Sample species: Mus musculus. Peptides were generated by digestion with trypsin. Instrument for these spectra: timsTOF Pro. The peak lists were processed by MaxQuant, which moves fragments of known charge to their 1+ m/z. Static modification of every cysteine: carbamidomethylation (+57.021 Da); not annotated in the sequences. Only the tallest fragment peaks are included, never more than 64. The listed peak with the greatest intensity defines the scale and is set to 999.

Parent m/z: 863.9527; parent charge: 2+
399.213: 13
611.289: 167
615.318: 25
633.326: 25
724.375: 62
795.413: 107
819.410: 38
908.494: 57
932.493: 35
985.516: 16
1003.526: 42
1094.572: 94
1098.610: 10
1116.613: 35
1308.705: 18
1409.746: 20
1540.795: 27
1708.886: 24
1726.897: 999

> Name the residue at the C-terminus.
Arginine, symbol R.

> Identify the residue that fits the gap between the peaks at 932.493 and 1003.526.
Peak-to-peak difference 71.033; matches alanine (A), residue mass 71.037.

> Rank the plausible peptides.
SVMTK[+86.0368]WLAIPDHSR [probable]

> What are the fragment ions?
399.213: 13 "y3"
611.289: 167 "y5"
615.318: 25 "b5-H2O"
633.326: 25 "b5"
724.375: 62 "y6"
795.413: 107 "y7"
819.410: 38 "b6"
908.494: 57 "y8"
932.493: 35 "b7"
985.516: 16 "b8-H2O"
1003.526: 42 "b8"
1094.572: 94 "y9"
1098.610: 10 "b9-H2O"
1116.613: 35 "b9"
1308.705: 18 "y10"
1409.746: 20 "y11"
1540.795: 27 "y12"
1708.886: 24 "?"
1726.897: 999 "parent"

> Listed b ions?
b5, b6, b7, b8 and b9.

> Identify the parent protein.
Enoyl-CoA delta isomerase 1, mitochondrial (Eci1, P42125), residues 225 to 238.